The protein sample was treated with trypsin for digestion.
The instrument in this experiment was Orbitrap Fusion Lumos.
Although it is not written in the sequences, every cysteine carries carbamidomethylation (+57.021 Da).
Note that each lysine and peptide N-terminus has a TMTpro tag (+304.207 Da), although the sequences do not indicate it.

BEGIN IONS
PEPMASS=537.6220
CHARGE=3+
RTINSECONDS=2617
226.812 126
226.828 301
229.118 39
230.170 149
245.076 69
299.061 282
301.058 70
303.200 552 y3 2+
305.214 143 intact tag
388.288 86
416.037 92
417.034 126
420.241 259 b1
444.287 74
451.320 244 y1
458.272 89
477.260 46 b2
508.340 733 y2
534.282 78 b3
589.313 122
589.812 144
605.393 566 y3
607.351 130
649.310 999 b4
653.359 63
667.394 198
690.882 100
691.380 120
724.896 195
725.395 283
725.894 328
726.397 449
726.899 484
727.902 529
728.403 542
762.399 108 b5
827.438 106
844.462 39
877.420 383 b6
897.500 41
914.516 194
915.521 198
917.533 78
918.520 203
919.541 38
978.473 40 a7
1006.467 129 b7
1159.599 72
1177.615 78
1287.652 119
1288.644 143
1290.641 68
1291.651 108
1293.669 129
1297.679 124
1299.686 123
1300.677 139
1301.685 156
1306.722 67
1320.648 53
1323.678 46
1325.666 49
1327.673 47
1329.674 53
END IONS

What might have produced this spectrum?
N(deam)GGDIDEPGK
Estimated confidence: secure